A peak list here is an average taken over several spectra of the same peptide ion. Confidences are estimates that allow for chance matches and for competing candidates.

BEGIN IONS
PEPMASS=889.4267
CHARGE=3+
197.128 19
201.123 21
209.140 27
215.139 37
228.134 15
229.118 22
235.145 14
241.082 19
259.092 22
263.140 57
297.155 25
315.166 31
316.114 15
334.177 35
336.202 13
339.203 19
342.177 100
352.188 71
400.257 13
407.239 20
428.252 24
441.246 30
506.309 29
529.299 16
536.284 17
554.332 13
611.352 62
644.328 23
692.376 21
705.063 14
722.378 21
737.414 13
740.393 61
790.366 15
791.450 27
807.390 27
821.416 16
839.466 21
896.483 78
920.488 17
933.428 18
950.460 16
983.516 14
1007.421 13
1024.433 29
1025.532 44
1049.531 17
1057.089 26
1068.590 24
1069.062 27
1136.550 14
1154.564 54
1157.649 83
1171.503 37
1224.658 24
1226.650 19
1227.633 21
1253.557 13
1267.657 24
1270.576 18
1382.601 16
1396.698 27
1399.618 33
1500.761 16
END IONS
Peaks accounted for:
| m/z | ion |
|---|---|
| 342.177 | y3 +HVS |
| 441.246 | y4 +V |
| 554.332 | y5 +L |
| 611.352 | y6 +G |
| 740.393 | y7 +E |
| 839.466 | y8 +V |
| 896.483 | y9 +G |
| 1025.532 | y10 +E |
| 1154.564 | y11 +E |
| 1267.657 | y12 +I |
| 1396.698 | y13 +E |
| 201.123 | b2 +VT |
| 315.166 | b3 +N |
| 428.252 | b4 +L |
| 529.299 | b5 +T |
| 644.328 | b6 +D |
| 807.390 | b7 +Y |
| 1024.433 | b9 +GC(cam) |
| 1171.503 | b10 +F |
| 1270.576 | b11 +V |
| 1399.618 | b12 +E |
| 722.378 | y7-H2O |
| 1136.550 | y11-H2O |
| 297.155 | b3-H2O |
| 790.366 | b7-NH3 |
| 1007.421 | b9-NH3 |
| 1253.557 | b11-NH3 |
| 1382.601 | b12-NH3 |
| 400.257 | a4 |
| 197.128 | LT-H2O internal |
| 215.139 | LT internal |
| 228.134 | NL internal |
| 229.118 | VE internal |
| 241.082 | EE-H2O internal |
| 259.092 | EE internal |
| 316.114 | EEG internal |
| 336.202 | VHV internal |
| 407.239 | GLVH internal |
Ranking:
* VTNLTDYGC(cam)FVEIEEGVEGLVHVS (confident, 99%)
Modifications: carbamidomethylation on C9; Elemental formula: C117H180N28O41S; Theoretical neutral mass: 2665.2581 Da; Protein: Small ribosomal subunit protein bS1 (rpsA, P0AG67); Residues the ladder does not order: V1-T2, G8-C9, H22-S24

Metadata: Sample species: Escherichia coli. Precursor fragmentation: HCD.